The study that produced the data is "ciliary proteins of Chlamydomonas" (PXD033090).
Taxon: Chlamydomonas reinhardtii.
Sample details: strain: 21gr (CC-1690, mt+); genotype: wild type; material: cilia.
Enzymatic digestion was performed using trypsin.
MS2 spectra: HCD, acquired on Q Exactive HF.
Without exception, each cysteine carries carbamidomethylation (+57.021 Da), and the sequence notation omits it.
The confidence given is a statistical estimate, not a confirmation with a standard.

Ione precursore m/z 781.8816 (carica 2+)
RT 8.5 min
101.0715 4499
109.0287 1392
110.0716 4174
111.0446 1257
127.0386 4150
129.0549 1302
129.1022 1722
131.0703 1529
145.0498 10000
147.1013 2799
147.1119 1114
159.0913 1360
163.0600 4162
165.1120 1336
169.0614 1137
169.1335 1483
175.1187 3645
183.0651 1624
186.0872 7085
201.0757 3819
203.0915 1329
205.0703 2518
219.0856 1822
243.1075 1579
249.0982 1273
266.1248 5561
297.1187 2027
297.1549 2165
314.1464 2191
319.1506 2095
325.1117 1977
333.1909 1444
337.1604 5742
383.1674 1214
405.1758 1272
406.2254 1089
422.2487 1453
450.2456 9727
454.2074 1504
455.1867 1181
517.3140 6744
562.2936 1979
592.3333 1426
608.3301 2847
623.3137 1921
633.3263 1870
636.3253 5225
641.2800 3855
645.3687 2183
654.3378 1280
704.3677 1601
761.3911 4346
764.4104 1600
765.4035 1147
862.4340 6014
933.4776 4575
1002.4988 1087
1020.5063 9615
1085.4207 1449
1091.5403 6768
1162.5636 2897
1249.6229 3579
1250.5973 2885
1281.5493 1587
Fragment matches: 175.12 = y1 +R, 562.29 = y6, 633.33 = y7 +A, 704.37 = y8 +A, 761.39 = y9 +G, 862.43 = y10 +T, 933.48 = y11 +A, 1020.51 = y12 +S, 1091.54 = y13 +A, 1162.56 = y14 +A, 1249.62 = y15 +S, 186.09 = b2 +AN, 314.15 = b3 +Q, 1002.50 = y12-18, 169.06 = b2-17, 297.12 = b3-17, 383.17 = b4-18, 454.21 = b5-18, 455.19 = b5-17, 101.07 = Imm-Q
Possible identities: {"ANQSAASATGAASGATAR": "confident, 99%"}
Modifications: none | Molecular formula: C60H103N23O26 | Calculated monoisotopic mass: 1561.7445 Da | Precursor error: +2.7 ppm | Share of listed intensity explained: 37% | Bond coverage: 12 of 17 | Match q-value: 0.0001 | From protein: EF-hand domain-containing protein (CHLRE_09g413950v5, A0A2K3DFU4) | Species: Chlamydomonas reinhardtii | Neutral mass: 1561.749 Da